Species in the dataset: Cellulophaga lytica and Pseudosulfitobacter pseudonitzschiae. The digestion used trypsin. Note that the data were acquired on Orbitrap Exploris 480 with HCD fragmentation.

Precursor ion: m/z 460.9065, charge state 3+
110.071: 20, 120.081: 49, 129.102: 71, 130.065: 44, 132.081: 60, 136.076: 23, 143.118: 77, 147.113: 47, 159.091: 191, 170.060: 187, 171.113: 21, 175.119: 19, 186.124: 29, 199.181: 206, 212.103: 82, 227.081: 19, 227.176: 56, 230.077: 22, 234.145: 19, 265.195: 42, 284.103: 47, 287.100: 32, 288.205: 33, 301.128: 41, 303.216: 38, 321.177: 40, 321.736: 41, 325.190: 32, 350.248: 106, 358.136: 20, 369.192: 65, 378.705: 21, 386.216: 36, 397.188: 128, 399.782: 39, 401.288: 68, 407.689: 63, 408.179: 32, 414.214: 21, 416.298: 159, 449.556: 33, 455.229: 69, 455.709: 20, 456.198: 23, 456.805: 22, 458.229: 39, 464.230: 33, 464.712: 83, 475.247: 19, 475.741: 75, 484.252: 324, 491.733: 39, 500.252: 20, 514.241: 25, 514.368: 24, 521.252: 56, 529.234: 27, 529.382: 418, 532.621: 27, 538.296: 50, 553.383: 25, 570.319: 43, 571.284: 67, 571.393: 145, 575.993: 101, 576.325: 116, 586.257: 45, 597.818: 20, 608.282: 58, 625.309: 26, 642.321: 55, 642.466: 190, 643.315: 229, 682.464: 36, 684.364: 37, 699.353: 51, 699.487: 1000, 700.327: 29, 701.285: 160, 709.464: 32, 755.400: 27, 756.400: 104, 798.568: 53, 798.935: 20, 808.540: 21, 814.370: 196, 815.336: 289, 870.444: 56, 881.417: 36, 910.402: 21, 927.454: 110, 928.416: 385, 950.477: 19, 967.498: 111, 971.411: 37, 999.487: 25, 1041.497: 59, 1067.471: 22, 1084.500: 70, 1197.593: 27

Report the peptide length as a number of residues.
It contains 13 residues.

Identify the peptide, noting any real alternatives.
WGGIPNLGQHSSK
Posterior probability: 99%

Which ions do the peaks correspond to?
y1 +K at 147.113 | y2 +S at 234.145 | y3 +S at 321.177 | y6 +GQH at 643.315 | y7 +L at 756.400 | y7++ at 378.705 | y8 +N at 870.444 | y9 +P at 967.498 | y9++ at 484.252 | y12++ +GGI at 597.818 | b3 +WGG at 301.128 | b4 +I at 414.214 | b6 +PN at 625.309 | y1-H2O at 129.102 | y9-NH3 at 950.477 | y9-H2O++ at 475.247 | y9-NH3++ at 475.741 | b6-NH3 at 608.282 | a4 at 386.216 | precursor-NH3+++ at 455.229 | imm(H) at 110.071 | imm(W) at 159.091

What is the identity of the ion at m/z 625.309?
Ion b6 is the peak at m/z 625.309: the first 6 residues (WGGIPN), charge 1+.